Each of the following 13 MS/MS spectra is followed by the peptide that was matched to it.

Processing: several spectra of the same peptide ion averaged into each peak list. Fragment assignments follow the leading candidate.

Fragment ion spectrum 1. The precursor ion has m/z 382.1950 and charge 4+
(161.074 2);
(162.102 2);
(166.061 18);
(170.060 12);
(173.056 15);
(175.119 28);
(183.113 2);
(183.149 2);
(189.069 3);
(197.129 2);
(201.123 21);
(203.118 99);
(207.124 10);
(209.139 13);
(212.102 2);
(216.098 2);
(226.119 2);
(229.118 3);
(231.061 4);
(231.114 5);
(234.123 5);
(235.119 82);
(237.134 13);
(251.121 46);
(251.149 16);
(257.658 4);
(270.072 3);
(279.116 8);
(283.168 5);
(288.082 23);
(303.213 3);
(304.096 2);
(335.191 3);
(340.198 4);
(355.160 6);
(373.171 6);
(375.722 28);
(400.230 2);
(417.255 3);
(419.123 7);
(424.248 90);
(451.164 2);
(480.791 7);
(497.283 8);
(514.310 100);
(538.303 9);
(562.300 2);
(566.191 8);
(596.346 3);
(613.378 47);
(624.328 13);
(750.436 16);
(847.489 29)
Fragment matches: 175.119 is y1+, 303.213 is y2+, 417.255 is y3+, 514.310 is y4+, 257.658 is y4++, 613.378 is y5+, 750.436 is y6+, 375.722 is y6++, 847.489 is y7+, 424.248 is y7++, 283.168 is y7+++, 480.791 is y8++, 538.303 is y9++, 624.328 is y11++, 279.116 is b2+, 451.164 is b4+, 566.191 is b5+, 400.230 is y3-NH3+, 497.283 is y4-NH3+, 596.346 is y5-NH3+, 251.121 is a2+, 161.074 is int. MG-CO, 173.056 is int. GD, 189.069 is int. MG, 197.129 is int. VP, 201.123 is int. DI-CO, 207.124 is int. PH-CO, 209.139 is int. HV-CO, 212.102 is int. PN, 229.118 is int. DI, 231.061 is int. DD, 235.119 is int. PH, 237.134 is int. HV, 288.082 is int. GDD, 304.096 is int. MGD, 340.198 is int. PNK, 419.123 is int. MGDD
Hits:
1) FMGDDIPHVPNKR | 0.99
Species: Escherichia coli
Residues the ladder does not order: F1-M2, G3-D4

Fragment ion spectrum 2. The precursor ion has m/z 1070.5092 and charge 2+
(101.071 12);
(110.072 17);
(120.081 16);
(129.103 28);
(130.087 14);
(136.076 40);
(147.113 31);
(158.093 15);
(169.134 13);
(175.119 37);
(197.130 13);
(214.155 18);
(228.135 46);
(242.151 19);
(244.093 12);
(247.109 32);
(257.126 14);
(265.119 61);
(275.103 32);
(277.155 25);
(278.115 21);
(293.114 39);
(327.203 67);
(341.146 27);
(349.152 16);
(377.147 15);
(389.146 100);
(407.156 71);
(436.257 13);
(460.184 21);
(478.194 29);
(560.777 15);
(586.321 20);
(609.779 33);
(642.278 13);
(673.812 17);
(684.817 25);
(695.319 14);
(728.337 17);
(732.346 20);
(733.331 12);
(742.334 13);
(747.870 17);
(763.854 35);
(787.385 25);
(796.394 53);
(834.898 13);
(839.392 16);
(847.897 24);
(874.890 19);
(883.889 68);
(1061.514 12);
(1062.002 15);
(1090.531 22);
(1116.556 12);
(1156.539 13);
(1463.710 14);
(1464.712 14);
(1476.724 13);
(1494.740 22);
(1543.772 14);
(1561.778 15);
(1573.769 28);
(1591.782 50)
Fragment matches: 147.113 is y1+, 695.319 is y6+, 1156.539 is y11+, 1494.740 is y14+, 747.870 is y14++, 1591.782 is y15+, 796.394 is y15++, 293.114 is b2+, 407.156 is b3+, 478.194 is b4+, 129.103 is y1-H2O+, 130.087 is y1-NH3+, 1476.724 is y14-H2O+, 1573.769 is y15-H2O+, 787.385 is y15-H2O++, 275.103 is b2-H2O+, 389.146 is b3-H2O+, 460.184 is b4-H2O+, 839.392 is b8-NH3+, 265.119 is a2+, 1061.514 is prec-H2O++, 1062.002 is prec-NH3++, 214.155 is int. LQ-CO, 228.135 is int. QV, 242.151 is int. LQ, 257.126 is int. NAA, 278.115 is int. YN, 349.152 is int. YNA, 436.257 is int. PPLQ, 101.071 is immonium Q, 120.081 is immonium F, 136.076 is immonium Y
Hits:
1) EYNAAPPLQGFGISAPDQVK with a potassium ion in place of a proton (+37.956 Da); the site is not settled | 0.90
Species: Escherichia coli

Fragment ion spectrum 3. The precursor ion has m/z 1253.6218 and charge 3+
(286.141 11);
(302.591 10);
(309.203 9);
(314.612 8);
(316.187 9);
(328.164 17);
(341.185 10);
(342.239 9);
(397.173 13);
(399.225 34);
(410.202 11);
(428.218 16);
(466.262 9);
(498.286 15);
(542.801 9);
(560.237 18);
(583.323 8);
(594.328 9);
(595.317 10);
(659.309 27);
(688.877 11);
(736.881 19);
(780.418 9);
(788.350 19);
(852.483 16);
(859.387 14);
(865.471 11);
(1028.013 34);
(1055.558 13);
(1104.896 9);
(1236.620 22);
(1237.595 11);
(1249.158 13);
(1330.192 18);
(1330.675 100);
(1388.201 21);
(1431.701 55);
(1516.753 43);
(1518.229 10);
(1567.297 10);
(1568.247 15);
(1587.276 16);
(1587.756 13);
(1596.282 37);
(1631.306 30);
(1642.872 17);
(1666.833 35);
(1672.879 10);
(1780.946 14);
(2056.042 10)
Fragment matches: 736.881 is y12++, 1028.013 is y17++, 1249.158 is y21++, 1330.675 is y22++, 1388.201 is y23++, 1431.701 is y24++, 1516.753 is y26++, 1567.297 is y27++, 1631.306 is y29++, 1666.833 is y30++, 328.164 is b4+, 1587.276 is y28-NH3++, 410.202 is b5-NH3+, 1587.756 is y28-NH3++ iso1
Hits:
1) GGVNVAAGTGISN[+0.9840]YIN[+0.9840]TIPVEEQPEYPGNLELERR | 0.85
Species: Escherichia coli
Residues the ladder does not order: G1-N4, A7-G8, G10-I11, I15-I18, P19-Q23, P24-R35

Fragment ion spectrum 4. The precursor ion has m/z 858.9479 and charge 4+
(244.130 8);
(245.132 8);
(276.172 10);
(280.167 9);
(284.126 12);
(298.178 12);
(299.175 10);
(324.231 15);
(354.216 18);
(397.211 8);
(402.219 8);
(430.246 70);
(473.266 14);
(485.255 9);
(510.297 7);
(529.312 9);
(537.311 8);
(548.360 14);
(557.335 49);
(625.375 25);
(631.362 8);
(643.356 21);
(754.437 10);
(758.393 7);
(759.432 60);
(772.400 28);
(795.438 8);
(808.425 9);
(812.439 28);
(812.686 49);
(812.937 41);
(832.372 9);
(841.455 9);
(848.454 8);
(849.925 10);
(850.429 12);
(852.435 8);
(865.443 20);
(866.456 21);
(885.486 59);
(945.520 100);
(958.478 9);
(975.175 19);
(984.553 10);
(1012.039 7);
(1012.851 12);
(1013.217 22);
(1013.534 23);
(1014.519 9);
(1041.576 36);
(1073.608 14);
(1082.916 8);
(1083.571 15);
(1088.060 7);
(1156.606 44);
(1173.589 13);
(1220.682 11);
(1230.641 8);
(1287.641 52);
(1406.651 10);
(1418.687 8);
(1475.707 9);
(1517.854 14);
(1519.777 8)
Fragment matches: 548.360 is y4+, 848.454 is y7+, 945.520 is y8+, 473.266 is y8++, 1073.608 is y9+, 537.311 is y9++, 1220.682 is y10+, 1517.854 is y13+, 759.432 is y13++, 1012.039 is y17++, 1173.589 is y20++, 975.175 is y25+++, 1012.851 is y26+++, 1082.916 is y28+++, 812.439 is y28++++, 284.126 is b3+, 397.211 is b4+, 510.297 is b5+, 958.478 is b17++, 808.425 is y14-NH3++, 280.167 is int. PSL-H2O, 298.178 is int. PSL, 324.231 is int. PLL, 812.686 is y28++++ iso1, 812.937 is y28++++ iso2
Hits:
1) GEPLLAQQHIEGHYQVDPSLFKPNADFLLR | 0.90
Species: Escherichia coli
Residues the ladder does not order: G1-E2, A6-I10, E11-H13, Y14-D17, P18-L20, N24-D26, F27-R30

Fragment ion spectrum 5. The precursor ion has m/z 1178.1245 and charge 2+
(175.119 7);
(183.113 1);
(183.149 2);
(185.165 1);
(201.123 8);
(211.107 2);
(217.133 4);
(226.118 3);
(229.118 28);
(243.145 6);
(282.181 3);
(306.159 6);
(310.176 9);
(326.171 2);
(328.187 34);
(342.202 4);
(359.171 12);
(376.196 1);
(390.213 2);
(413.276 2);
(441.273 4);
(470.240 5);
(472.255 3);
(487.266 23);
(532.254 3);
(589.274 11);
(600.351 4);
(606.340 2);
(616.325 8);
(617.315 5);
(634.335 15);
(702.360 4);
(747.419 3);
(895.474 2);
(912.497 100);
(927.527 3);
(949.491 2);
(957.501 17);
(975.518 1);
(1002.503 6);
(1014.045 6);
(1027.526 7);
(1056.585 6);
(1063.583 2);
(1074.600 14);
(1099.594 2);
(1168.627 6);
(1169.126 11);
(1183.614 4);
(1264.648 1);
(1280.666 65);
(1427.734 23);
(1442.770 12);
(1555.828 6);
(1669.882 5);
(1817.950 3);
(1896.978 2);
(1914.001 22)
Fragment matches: 175.119 is y1+, 306.159 is y2+, 532.254 is y4+, 589.274 is y5+, 702.360 is y6+, 912.497 is y8+, 1027.526 is y9+, 1183.614 is y11+, 1280.666 is y12+, 1427.734 is y13+, 1555.828 is y14+, 229.118 is b2+, 328.187 is b3+, 441.273 is b4+, 895.474 is y8-NH3+, 1896.978 is y17-H2O+, 211.107 is b2-H2O+, 310.176 is b3-H2O+, 201.123 is a2+, 413.276 is a4+, 1169.126 is prec-H2O++, 326.171 is int. DPL
Hits:
1) EVVLPFN[+0.9840]KFPGVDPLLGPEMR | 0.99
Species: Escherichia coli
Residues the ladder does not order: E1-V2, P5-N7, G11-V12, P14-L15, P18-E19

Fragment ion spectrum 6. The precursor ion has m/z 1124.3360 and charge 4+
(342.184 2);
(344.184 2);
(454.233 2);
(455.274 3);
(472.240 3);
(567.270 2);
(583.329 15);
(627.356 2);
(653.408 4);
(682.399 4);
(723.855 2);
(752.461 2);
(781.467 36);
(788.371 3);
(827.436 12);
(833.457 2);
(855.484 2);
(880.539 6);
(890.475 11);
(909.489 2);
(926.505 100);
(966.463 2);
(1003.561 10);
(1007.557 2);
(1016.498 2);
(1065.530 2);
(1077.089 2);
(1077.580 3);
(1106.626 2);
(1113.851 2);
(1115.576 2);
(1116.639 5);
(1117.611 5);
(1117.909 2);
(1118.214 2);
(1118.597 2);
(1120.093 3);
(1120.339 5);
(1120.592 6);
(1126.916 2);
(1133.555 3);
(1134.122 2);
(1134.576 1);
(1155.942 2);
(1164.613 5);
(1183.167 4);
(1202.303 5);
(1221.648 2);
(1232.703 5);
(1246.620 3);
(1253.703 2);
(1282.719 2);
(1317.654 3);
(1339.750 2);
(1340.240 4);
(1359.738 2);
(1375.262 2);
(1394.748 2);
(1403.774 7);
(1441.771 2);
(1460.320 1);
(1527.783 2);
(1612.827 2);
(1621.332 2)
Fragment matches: 833.457 is y8+, 890.475 is y9+, 1003.561 is y10+, 1116.639 is y11+, 1253.703 is y12+, 627.356 is y12++, 1441.771 is y14+, 1077.089 is y21++, 1183.167 is y23++, 1232.703 is y24++, 1339.750 is y26++, 1375.262 is y27++, 1403.774 is y28++, 1460.320 is y29++, 567.270 is b10++, 1246.620 is b11+, 1317.654 is b12+, 723.855 is b13++, 788.371 is b14++, 966.463 is b18++, 1065.530 is b20++, 1621.332 is b31++, 1126.916 is b32+++, 1164.613 is b33+++, 1202.303 is b34+++, 1394.748 is y28-H2O++, 1612.827 is b31-NH3++, 1120.093 is prec-NH3++++, 1077.580 is y21++ iso1, 1120.339 is prec-NH3++++ iso1, 1120.592 is prec-NH3++++ iso2, 1340.240 is y26++ iso1
Hits:
1) FGSVRDEVNELAEELGADVVVIGSRNPSISTHLLGSNASSVIR | 0.90
Species: Escherichia coli
Residues the ladder does not order: F1-E10, V21-I22, G23-I29, S30-T31, S36-R43

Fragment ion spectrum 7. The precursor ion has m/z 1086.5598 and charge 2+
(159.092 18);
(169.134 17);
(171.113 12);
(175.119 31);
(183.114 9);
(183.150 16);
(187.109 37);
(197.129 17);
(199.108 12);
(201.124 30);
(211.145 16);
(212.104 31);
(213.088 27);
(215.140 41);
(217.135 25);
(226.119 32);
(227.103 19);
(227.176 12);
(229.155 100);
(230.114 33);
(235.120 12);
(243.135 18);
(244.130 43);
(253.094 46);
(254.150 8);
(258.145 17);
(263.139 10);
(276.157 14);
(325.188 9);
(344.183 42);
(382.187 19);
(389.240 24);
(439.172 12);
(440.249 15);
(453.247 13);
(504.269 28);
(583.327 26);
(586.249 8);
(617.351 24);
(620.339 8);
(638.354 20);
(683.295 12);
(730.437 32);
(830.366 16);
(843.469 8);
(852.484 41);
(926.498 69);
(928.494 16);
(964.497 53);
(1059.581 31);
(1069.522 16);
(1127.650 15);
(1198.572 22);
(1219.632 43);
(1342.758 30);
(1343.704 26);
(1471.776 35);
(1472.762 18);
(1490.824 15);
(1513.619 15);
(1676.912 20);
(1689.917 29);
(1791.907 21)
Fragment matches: 276.157 is y2+, 389.240 is y3+, 504.269 is y4+, 617.351 is y5+, 730.437 is y6+, 1127.650 is y10+, 1342.758 is y12+, 964.497 is y16++, 382.187 is b3+, 683.295 is b5+, 830.366 is b6+, 258.145 is y2-H2O+, 217.135 is a2+, 439.172 is int. HDW, 586.249 is int. HDWF, 159.092 is immonium W
Hits:
1) FPHDWFSQNALVLLDLEK | 0.99
Species: Escherichia coli
Residues the ladder does not order: F1-P2, D4-W5, S7-Q8, N9-V12, E17-K18

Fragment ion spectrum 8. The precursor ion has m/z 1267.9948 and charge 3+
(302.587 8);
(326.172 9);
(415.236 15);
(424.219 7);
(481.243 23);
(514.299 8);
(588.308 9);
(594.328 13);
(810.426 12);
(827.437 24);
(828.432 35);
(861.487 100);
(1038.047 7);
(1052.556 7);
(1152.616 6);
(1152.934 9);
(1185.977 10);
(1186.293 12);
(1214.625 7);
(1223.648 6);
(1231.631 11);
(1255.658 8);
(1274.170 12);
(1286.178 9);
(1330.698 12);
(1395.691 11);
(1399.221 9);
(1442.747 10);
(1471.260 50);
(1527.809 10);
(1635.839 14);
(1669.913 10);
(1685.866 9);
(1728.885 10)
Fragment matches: 424.219 is y4+, 481.243 is y5+, 594.328 is y6+, 861.487 is y9+, 1231.631 is y13+, 1152.616 is y22++, 1223.648 is y24++, 1274.170 is y25++, 1330.698 is y26++, 1399.221 is y27++, 1442.747 is y28++, 1527.809 is y30++, 1635.839 is y32++, 1728.885 is y34++, 1152.934 is y34+++, 1255.658 is b12+, 1286.178 is b24++, 1471.260 is b28++, 1214.625 is y13-NH3+, 415.236 is b4-H2O+, 514.299 is b5-H2O+, 326.172 is int. PN[+0.9840]I
Hits:
1) FVVSVDTGLSHLTAALDRPN[+0.9840]ITVYGPTDPGLIGGYGK | 0.90
Species: Escherichia coli
Residues the ladder does not order: F1-V3, S4-V5, D6-T7, G8-L9, L16-Y24, G25-D28, P29-L31, G34-K37

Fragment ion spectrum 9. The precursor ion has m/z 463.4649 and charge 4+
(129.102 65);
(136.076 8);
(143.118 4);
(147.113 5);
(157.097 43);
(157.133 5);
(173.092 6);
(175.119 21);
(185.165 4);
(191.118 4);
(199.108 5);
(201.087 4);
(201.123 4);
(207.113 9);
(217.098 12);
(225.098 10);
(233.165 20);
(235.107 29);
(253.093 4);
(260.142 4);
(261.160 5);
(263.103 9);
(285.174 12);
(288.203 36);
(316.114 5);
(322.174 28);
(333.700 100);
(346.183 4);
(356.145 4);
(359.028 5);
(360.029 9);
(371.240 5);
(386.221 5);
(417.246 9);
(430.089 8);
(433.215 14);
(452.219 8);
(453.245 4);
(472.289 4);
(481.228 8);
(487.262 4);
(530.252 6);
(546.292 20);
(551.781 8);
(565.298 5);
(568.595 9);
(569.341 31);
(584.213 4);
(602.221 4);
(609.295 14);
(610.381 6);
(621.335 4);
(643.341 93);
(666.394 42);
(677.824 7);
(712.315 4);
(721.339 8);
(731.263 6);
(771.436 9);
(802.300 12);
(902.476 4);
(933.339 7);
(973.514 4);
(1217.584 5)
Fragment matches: 175.119 is y1+, 288.203 is y2+, 417.246 is y3+, 546.292 is y4+, 643.341 is y5+, 322.174 is y5++, 771.436 is y6+, 386.221 is y6++, 902.476 is y7+, 973.514 is y8+, 487.262 is y8++, 551.781 is y9++, 1217.584 is y10+, 609.295 is y10++, 677.824 is y11++, 452.219 is y11+++, 721.339 is y12++, 481.228 is y12+++, 530.252 is y13+++, 568.595 is y14+++, 263.103 is b2+, 235.107 is a2+, 173.092 is int. EA-CO, 201.087 is int. EA, 225.098 is int. SH, 253.093 is int. HN[+0.9840], 260.142 is int. MK, 316.114 is int. N[+0.9840]EA, 356.145 is int. PEE
Hits:
1) FDFSHN[+0.9840]EAMKPEEIR | 0.99
Species: Escherichia coli
Residues the ladder does not order: none

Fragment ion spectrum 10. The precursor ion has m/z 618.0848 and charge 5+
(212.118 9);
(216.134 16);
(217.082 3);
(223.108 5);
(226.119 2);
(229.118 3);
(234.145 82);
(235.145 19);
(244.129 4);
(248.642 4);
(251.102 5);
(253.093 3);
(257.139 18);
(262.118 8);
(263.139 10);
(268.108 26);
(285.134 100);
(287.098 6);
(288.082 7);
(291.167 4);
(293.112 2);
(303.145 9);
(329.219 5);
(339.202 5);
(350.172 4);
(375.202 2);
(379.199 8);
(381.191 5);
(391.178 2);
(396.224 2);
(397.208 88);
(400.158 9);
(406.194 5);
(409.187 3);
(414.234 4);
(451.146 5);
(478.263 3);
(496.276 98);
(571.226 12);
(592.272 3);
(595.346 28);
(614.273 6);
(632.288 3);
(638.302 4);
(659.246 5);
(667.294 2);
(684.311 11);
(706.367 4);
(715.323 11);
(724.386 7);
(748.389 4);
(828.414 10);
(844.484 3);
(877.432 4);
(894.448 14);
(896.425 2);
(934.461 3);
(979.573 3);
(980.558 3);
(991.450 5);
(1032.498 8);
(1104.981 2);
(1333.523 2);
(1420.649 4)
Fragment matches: 234.145 is y2+, 397.208 is y3+, 496.276 is y4+, 248.642 is y4++, 595.346 is y5+, 724.386 is y6+, 285.134 is b2+, 400.158 is b3+, 571.226 is b5+, 684.311 is b6+, 894.448 is b8+, 216.134 is y2-H2O+, 379.199 is y3-H2O+, 478.263 is y4-H2O+, 614.273 is y11-H2O++, 257.139 is a2+, 223.108 is int. YS-CO, 229.118 is int. EV, 235.145 is int. VY-CO, 251.102 is int. YS, 253.093 is int. HN[+0.9840], 263.139 is int. VY, 287.098 is int. N[+0.9840]GN, 288.082 is int. N[+0.9840]GD, 350.172 is int. VYS, 451.146 is int. YN[+0.9840]GD, 592.272 is int. PLHEN[+0.9840]
Hits:
1) FHN[+0.9840]GNLPLHEN[+0.9840]GMQIHAYN[+0.9840]GDEVVYSK | 0.95
Species: Escherichia coli
Residues the ladder does not order: F1-H2, G4-N5, P7-L8, H9-D21, S26-K27

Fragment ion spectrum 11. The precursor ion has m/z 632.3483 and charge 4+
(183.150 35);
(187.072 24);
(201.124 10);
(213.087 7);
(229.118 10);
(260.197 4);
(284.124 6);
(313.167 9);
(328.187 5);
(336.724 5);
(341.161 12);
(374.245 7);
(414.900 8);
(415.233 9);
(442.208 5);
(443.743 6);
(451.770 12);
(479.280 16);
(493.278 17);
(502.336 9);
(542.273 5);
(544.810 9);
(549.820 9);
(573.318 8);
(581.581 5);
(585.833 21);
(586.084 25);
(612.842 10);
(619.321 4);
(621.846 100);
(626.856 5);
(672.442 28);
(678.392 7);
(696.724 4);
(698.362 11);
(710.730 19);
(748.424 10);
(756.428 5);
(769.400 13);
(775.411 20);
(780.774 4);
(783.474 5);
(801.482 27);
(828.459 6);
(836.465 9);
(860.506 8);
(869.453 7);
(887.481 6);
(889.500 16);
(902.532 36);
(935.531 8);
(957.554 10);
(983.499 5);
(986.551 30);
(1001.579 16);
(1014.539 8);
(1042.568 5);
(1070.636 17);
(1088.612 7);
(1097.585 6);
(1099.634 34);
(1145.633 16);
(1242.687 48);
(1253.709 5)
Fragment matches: 260.197 is y2+, 502.336 is y4+, 672.442 is y6+, 336.724 is y6++, 801.482 is y7+, 902.532 is y8+, 451.770 is y8++, 1088.612 is y9+, 544.810 is y9++, 1145.633 is y10+, 573.318 is y10++, 1242.687 is y11+, 621.846 is y11++, 414.900 is y11+++, 678.392 is y12++, 756.428 is y14++, 710.730 is y19+++, 748.424 is y20+++, 780.774 is y21+++, 585.833 is y21++++, 187.072 is b2+, 284.124 is b3+, 783.474 is y7-H2O+, 612.842 is y11-H2O++, 769.400 is b7-H2O+, 201.124 is int. LS, 229.118 is int. LD, 341.161 is int. PGW, 442.208 is int. PGWT, 415.233 is y11+++ iso1, 586.084 is y21++++ iso1
Hits:
1) GEPLSFRLDGVIPGWTEGLKNIK | 0.99
Species: Escherichia coli
Residues the ladder does not order: G1-E2, S5-D9, G10-V11, G18-L19, K20-N21, I22-K23

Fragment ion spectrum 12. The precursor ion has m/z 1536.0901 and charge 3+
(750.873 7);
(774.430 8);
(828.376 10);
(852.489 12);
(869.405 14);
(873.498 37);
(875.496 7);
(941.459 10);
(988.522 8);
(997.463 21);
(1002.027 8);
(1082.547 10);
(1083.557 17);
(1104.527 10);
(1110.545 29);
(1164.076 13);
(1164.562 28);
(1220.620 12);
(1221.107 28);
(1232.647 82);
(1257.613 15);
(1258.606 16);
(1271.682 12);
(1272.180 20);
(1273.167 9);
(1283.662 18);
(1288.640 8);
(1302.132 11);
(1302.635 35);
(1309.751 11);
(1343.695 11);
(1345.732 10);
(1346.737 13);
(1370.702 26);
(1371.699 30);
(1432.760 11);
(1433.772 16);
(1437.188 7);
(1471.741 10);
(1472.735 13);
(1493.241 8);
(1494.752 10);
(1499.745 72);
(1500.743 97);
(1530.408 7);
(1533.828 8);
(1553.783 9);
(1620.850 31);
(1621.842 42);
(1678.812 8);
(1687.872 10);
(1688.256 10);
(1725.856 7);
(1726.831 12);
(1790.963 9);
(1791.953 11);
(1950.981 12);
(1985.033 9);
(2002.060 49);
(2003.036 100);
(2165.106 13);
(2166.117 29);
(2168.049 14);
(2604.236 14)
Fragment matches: 774.430 is y6+, 873.498 is y7+, 988.522 is y8+, 1232.647 is y10+, 1345.732 is y11+, 1432.760 is y12+, 1533.828 is y13+, 1620.850 is y14+, 1790.963 is y16+, 2003.036 is y18+, 1002.027 is y18++, 2166.117 is y19+, 1083.557 is y19++, 869.405 is b7+, 997.463 is b8+, 1110.545 is b9+, 1257.613 is b10+, 1370.702 is b11+, 1499.745 is b12+, 1725.856 is b14+, 1164.562 is b20++, 1221.107 is b21++, 2604.236 is b22+, 1302.635 is b22++, 1437.188 is b25++, 1985.033 is y18-H2O+, 1678.812 is b30-H2O++, 1082.547 is a9+, 1471.741 is a12+, 1530.408 is prec-NH3+++, 1258.606 is b10+ iso1, 1346.737 is y11+ iso1, 1371.699 is b11+ iso1, 1433.772 is y12+ iso1, 1472.735 is a12+ iso1, 1500.743 is b12+ iso1, 1621.842 is y14+ iso1, 1726.831 is b14+ iso1, 1791.953 is y16+ iso1
Hits:
1) FADRNQHQIFLEPEGLTSN[+0.9840]EIYPN[+0.9840]GISTSLPFDVQMQIVR | 0.98
Species: Escherichia coli
Residues the ladder does not order: F1-H7, P13-E14, G15-E20, P23-N24, P31-F32, Q35-R40

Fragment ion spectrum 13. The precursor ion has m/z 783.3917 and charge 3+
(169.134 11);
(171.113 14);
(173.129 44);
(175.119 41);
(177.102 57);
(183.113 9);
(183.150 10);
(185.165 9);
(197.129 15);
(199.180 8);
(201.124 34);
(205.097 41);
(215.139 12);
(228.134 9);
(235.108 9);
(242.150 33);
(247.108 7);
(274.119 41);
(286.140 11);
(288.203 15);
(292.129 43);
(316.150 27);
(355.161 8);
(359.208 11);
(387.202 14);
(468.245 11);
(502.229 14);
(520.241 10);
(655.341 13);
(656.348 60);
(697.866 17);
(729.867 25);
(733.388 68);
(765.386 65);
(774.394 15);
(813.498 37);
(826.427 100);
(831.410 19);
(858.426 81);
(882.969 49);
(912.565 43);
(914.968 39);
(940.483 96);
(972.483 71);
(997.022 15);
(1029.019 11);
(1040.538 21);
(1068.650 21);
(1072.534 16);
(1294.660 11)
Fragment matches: 175.119 is y1+, 831.410 is y7+, 656.348 is y11++, 729.867 is y12++, 765.386 is y13++, 858.426 is y14++, 914.968 is y15++, 972.483 is y16++, 1029.019 is y17++, 1072.534 is y18++, 205.097 is b2+, 292.129 is b3+, 520.241 is b5+, 1294.660 is y11-NH3+, 697.866 is y12-CH4SO++, 733.388 is y13-CH4SO++, 826.427 is y14-CH4SO++, 882.969 is y15-CH4SO++, 940.483 is y16-CH4SO++, 997.022 is y17-CH4SO++, 1040.538 is y18-CH4SO++, 274.119 is b3-H2O+, 387.202 is b4-H2O+, 502.229 is b5-H2O+, 177.102 is a2+, 169.134 is int. PV-CO, 173.129 is int. SI-CO, 183.113 is int. SI-H2O, 197.129 is int. PV, 201.124 is int. SI, 228.134 is int. VQ, 235.108 is int. FS, 316.150 is int. SID
Hits:
1) GFSIDLWAM[+15.9949]PVQRPYNPNAR | 0.99
Species: Escherichia coli
Residues the ladder does not order: G1-F2, P10-R13, P14-A19

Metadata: The sample is from Escherichia coli. The method of fragmentation was HCD.